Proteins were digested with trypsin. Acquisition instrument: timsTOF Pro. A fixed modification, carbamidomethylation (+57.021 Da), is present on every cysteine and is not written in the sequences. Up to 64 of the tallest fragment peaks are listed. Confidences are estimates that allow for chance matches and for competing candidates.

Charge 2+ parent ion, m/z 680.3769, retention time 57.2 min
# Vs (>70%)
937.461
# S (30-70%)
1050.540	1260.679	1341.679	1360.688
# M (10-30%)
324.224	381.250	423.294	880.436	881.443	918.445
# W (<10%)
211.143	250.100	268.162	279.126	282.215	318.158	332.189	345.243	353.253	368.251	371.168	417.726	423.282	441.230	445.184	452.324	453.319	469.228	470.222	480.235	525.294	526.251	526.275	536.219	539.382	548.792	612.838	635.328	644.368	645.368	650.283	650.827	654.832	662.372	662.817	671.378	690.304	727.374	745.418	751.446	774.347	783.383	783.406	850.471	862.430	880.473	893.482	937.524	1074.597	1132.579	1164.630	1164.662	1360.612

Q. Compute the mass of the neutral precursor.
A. (m/z − 1.00728) × 2 = 1358.739 Da.

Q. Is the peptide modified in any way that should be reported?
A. No.

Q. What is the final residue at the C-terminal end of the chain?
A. It is lysine (K).

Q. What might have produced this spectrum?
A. {"VPILGPGTVDYTK": "confident"}

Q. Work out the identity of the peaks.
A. 526.251 = y4+, 783.383 = y7+, 880.436 = y8+, 937.461 = y9+, 469.228 = y9++, 1050.540 = y10+, 1260.679 = y12+, 423.294 = b4+, 862.430 = y8-H2O+, 282.215 = a3+, 671.378 = prec-H2O++, 211.143 = int. PI, 268.162 = int. LGP, 324.224 = int. PIL, 381.250 = int. PILG, 470.222 = int. PGTVD, 881.443 = y8+ isotope

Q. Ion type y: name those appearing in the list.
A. y4, y7, y8, y9, y10 and y12.